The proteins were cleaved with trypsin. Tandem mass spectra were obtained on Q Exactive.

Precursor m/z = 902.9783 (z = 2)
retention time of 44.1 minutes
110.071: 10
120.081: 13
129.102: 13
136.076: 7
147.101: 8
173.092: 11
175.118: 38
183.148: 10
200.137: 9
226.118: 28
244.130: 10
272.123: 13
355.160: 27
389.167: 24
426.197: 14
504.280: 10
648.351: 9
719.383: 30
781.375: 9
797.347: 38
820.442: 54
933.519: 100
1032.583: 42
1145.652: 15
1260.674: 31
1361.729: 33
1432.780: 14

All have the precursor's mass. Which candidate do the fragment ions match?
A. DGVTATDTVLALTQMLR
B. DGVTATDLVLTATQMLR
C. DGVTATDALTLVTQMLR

B, that is, DGVTATDLVLTATQMLR. The matched b and y ions number 7 for A, 11 for B and 7 for C.

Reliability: 0.99
Interpreted peaks: y1 = 175.118, y5 = 648.351, y6 = 719.383, y7 = 820.442, y8 = 933.519, y9 = 1032.583, y10 = 1145.652, y11 = 1260.674, y12 = 1361.729, y13 = 1432.780, b3 = 272.123, b4-H2O = 355.160, b5-H2O = 426.197, a3 = 244.130, internal TA = 173.092, internal TATD = 389.167